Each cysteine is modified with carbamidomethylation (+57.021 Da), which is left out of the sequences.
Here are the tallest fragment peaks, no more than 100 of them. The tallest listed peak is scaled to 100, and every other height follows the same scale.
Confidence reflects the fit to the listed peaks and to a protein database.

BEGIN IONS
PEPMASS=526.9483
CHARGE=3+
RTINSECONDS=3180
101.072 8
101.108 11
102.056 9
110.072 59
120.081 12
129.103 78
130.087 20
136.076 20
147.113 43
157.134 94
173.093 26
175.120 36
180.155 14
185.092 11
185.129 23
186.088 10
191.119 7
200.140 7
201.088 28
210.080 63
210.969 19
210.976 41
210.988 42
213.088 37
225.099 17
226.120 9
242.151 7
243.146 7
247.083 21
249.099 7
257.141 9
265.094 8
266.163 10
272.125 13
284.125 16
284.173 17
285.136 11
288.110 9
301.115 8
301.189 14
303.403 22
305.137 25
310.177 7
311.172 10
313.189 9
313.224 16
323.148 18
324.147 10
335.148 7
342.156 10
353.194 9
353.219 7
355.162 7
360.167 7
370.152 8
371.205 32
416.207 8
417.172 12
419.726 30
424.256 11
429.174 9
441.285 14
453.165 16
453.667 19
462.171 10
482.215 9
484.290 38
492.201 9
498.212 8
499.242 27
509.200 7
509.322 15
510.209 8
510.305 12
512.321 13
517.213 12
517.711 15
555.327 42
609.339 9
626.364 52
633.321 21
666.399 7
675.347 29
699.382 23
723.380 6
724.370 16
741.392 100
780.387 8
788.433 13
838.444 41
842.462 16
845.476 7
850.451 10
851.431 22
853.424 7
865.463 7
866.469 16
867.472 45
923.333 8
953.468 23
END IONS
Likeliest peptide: KAIQANDPDAAISHK 99%
PTMs: none | Formula: C67H111N21O23 | Calculated monoisotopic mass: 1577.8162 Da | Mass error: +4.4 ppm | Share of listed intensity explained: 39% | Bond coverage: 13 of 14 | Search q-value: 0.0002 | Measured neutral mass: 1577.823 Da | Order not shown by the fragments: K1-A2
Labelled peaks: 101.072 -> immonium Q, 101.108 -> a1, 110.072 -> immonium H, 129.103 -> y1-H2O, 130.087 -> y1-NH3, 147.113 -> y1, 200.140 -> b2, 266.163 -> y2-H2O, 284.125 -> internal-PDA, 284.173 -> y2, 301.115 -> internal-AND, 313.189 -> internal-AIQ, 313.224 -> b3, 353.194 -> y3-H2O, 355.162 -> internal-PDAA, 371.205 -> y3, 419.726 -> b8^2, 424.256 -> b4-NH3, 429.174 -> internal-QAND, 441.285 -> b4, 484.290 -> y4, 512.321 -> b5, 555.327 -> y5, 609.339 -> b6-NH3, 626.364 -> b6, 723.380 -> b7-H2O, 724.370 -> b7-NH3, 741.392 -> b7, 838.444 -> b8, 953.468 -> b9

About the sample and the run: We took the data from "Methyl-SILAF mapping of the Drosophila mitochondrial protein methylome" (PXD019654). Sample species: Drosophila melanogaster. Protein digestion was performed with trypsin. The spectra were recorded with HCD fragmentation.